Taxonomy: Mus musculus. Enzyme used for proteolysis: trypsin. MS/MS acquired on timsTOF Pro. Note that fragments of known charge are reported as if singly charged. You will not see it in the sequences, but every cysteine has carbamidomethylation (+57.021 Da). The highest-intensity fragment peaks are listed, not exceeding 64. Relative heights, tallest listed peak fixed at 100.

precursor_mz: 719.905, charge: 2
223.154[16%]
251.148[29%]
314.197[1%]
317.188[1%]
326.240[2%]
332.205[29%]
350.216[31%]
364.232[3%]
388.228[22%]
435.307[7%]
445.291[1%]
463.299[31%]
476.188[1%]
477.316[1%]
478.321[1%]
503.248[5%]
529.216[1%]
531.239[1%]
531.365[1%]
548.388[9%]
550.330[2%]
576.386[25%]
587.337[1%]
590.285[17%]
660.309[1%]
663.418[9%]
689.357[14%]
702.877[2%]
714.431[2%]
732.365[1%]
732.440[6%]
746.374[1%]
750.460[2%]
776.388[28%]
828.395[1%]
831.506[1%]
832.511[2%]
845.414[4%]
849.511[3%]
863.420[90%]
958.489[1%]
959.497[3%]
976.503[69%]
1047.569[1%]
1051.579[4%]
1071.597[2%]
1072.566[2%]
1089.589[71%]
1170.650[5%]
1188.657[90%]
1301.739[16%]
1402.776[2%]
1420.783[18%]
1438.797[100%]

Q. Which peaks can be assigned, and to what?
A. 223.15 a2; 251.15 b2; 317.19 y3; 332.21 b3-H2O; 350.22 b3; 388.23 y4; 435.31 a4; 445.29 b4-H2O; 463.30 b4; 503.25 y5; 548.39 a5; 576.39 b5; 590.29 y6; 663.42 b6; 689.36 y7; 732.44 b7-H2O; 750.46 b7; 776.39 y8; 831.51 b8-H2O; 845.41 y9-H2O; 849.51 b8; 863.42 y9; 958.49 y10-H2O; 976.50 y10; 1051.58 b10; 1071.60 y11-H2O; 1072.57 y11-NH3; 1089.59 y11; 1170.65 y12-H2O; 1188.66 y12; 1301.74 y13; 1438.80 precursor

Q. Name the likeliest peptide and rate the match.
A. HLVLLSSVSDAAAR
Assignment confidence: confident
Lower-ranked matches: nothing close